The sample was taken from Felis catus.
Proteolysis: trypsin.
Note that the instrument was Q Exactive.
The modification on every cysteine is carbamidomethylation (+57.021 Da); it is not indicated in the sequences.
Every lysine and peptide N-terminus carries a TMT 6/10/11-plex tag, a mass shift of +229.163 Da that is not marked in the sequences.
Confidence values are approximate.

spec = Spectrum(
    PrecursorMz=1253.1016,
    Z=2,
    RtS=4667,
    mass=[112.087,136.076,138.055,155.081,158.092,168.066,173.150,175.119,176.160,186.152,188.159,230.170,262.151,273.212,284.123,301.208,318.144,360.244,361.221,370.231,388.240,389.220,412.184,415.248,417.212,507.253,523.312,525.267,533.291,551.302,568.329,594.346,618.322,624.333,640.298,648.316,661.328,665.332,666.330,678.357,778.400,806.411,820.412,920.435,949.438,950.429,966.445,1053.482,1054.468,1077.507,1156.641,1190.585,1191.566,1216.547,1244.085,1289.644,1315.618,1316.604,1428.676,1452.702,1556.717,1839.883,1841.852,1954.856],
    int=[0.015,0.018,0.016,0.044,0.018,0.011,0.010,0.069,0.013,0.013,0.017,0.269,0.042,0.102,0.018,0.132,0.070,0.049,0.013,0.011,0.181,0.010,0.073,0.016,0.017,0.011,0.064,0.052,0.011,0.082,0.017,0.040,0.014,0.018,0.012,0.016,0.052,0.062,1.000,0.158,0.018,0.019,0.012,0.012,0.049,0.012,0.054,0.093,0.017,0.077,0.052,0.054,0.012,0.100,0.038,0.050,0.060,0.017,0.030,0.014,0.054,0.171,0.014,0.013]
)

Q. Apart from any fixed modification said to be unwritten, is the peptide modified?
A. Nope.

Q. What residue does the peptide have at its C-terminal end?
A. Arginine (R).

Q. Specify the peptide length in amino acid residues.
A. Length: 20 residues.

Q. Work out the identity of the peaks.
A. 175.119 y1; 262.151 y2; 361.221 y3; 678.357 y6; 806.411 y7; 966.445 y8; 1053.482 y9; 1216.547 y10; 1315.618 y11; 1428.676 y12; 1839.883 y16; 920.435 y16++; 301.208 b1; 388.240 b2; 551.302 b3; 666.330 b4; 820.412 b6; 949.438 b7; 1077.507 b8; 1190.585 b9; 1289.644 b10; 1452.702 b11; 158.092 y1-NH3; 507.253 y4-NH3; 661.328 y6-NH3; 370.231 b2-H2O; 533.291 b3-H2O; 648.316 b4-H2O; 273.212 a1; 360.244 a2; 523.312 a3; 1244.085 p-H2O++; 155.081 internal-PG; 284.123 internal-PGE; 318.144 internal-PGY; 412.184 internal-PGEQ; 417.212 internal-PGYV; 525.267 internal-PGEQI; 624.333 internal-PGEQIV; 112.087 Imm-R-NH3; 136.076 Imm-Y; 230.170 whole tag

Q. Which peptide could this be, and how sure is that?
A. ASYDPGEQIVYSCQPGYVSR (confidence 99%)

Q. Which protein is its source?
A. Beta-2-glycoprotein 1 (APOH, A0ABI7X0V5), residues 39 to 58.